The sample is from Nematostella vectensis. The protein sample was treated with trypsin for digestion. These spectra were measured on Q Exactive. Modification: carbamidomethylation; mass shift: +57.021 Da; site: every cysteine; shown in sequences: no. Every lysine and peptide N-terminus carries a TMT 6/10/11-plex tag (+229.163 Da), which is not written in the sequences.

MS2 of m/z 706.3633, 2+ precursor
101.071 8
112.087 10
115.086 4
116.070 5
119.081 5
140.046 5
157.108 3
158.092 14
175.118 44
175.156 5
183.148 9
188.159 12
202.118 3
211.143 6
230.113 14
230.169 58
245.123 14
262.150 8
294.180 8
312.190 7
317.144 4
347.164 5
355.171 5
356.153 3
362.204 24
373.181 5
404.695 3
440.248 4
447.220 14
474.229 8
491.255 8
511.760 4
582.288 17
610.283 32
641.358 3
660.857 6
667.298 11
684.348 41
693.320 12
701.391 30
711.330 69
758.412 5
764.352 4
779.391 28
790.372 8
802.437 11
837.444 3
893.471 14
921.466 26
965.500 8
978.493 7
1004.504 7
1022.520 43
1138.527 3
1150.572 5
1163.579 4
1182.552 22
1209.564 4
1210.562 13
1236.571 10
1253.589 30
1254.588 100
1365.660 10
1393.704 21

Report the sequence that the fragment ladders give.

At charge 2+, a precursor m/z of 706.3633 gives a neutral mass of 1410.712 Da.

For the y series, read from the C-terminus and start from water plus a proton (19.018):
y1 175.118: +156.100 = R
y2 262.150: +87.032 = S
y4 491.255: +229.105 = a mass that would fit Q + T
y6 701.391: +210.136 = a mass that would fit L/I + P
y7 802.437: +101.046 = T
y8 965.500: +163.063 = Y
From the last y ion up to MH+: 446.22 = a mass that would fit C(+57.02) + G, after taking off the terminal +229.16

The b series goes from the N-terminus, and its starting value is a proton (1.007):
b2 447.220: +446.213 = a mass that would fit C(+57.02) + G, after taking off the terminal +229.16
b3 610.283: +163.063 = Y
b4 711.330: +101.047 = T
b6 921.466: +210.136 = a mass that would fit L/I + P
b7 1022.520: +101.054 = T
b8 1150.572: +128.052 = Q
Remaining mass between the last b ion and MH+ - H2O: 243.14 = a mass that would fit R + S

Putting the steps together: <446.213>YT<210.136>TQSR. This is not a full sequence.

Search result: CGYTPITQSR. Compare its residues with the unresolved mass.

446.213 = (tmt)-C(cam)G (calculated 446.215)
210.136 = PI (calculated 210.137)
The whole peptide comes to 1410.713 Da, against 1410.712 measured.

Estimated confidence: near certain, 99%
Peaks accounted for:
- imm. Q, 101.071
- imm. R-NH3, 112.087
- y1-H2O, 157.108
- y1-NH3, 158.092
- y1, 175.118
- int. PI-CO, 183.148
- int. TQ-CO, 202.118
- int. PI, 211.143
- int. TQ, 230.113
- cleaved tag, 230.169
- y2-NH3, 245.123
- y2, 262.150
- int. TPI-H2O, 294.180
- int. TPI, 312.190
- int. TQS, 317.144
- a1, 362.204
- y3-NH3, 373.181
- int. PITQ, 440.248
- b2, 447.220
- y4-NH3, 474.229
- y4, 491.255
- y9^2, 511.760
- a3, 582.288
- b3, 610.283
- b4-H2O, 693.320
- y6, 701.391
- b4, 711.330
- b5-H2O, 790.372
- y7, 802.437
- a6, 893.471
- b6, 921.466
- y8, 965.500
- b7-H2O, 1004.504
- b7, 1022.520
- b8, 1150.572